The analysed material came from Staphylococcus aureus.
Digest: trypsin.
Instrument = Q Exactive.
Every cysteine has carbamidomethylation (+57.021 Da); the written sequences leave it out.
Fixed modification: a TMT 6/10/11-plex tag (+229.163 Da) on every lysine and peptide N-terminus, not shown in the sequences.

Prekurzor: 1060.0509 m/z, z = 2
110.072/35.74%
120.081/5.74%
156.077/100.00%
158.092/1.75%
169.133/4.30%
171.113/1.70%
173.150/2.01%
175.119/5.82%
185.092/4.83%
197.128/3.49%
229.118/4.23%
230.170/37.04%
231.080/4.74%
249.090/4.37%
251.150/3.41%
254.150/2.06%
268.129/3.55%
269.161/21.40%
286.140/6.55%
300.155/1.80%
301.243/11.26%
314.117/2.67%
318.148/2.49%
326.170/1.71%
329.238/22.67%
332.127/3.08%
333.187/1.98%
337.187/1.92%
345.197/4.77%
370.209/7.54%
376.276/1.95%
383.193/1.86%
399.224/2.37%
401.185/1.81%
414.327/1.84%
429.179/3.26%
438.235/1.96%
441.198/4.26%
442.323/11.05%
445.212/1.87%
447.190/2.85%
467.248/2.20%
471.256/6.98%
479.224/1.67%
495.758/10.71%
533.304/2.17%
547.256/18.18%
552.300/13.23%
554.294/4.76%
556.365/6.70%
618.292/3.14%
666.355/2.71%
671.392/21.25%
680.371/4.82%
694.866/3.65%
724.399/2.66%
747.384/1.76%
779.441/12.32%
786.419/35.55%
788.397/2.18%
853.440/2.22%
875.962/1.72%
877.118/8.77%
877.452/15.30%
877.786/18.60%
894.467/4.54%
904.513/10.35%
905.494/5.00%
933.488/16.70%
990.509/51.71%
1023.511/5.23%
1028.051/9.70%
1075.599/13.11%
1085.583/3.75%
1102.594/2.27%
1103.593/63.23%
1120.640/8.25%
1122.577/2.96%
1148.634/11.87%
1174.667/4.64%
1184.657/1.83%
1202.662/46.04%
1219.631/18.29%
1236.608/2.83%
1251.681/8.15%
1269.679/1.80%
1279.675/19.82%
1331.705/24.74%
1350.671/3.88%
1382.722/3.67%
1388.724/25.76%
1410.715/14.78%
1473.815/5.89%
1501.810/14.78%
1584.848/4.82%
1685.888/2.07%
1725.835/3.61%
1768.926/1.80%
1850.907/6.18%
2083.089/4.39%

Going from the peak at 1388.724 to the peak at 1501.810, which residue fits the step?
The distance between the peaks is 113.086, which fits the residue mass of leucine or isoleucine (L/I), 113.084.

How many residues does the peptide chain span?
A total of 17 residues.

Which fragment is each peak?
156.08 y1, 1103.59 b8, 990.51 b7, 1202.66 b9, 230.17 whole tag, 110.07 imm. H, 786.42 b5, 1388.72 b11, 1331.71 b10, 329.24 b1, 269.16 y2, 671.39 b4, 933.49 b6, 1501.81 b12, 1075.60 a8, 301.24 a1, 442.32 b2, 1028.05 precursor-CH4SO++, 370.21 y3, 471.26 y4, 556.37 b3, 286.14 internal-VEG, 1473.82 a12, 120.08 imm. F, 905.49 a6, 1584.85 b13-CH4SO, 554.29 y5-CH4SO, 231.08 internal-M(ox)T-H2O, 1174.67 a9, 249.09 internal-M(ox)T, 229.12 internal-VE, 1085.58 b8-H2O, 268.13 internal-VEG-H2O, 251.15 y2-H2O, 618.29 y5, 447.19 internal-EGLM(ox), 724.40 y7-CH4SO, 318.15 internal-GLM(ox), 399.22 internal-GLVE, 853.44 y8-CH4SO, 788.40 y7, 1685.89 b14-CH4SO, 414.33 a2, 1184.66 b9-H2O, 1269.68 y12-CH4SO, 300.16 internal-EGL, 171.11 internal-GL

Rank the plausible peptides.
VLNDDFGLVEGLM(ox)TTIH [very high]

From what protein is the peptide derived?
Glyceraldehyde-3-phosphate dehydrogenase (gapA, P0A038), residues 162 to 178 (other genes whose proteins hold it: 10).

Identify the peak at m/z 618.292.
That peak, m/z 618.292, is y5: the last 5 residues (MTTIH), charge 1+.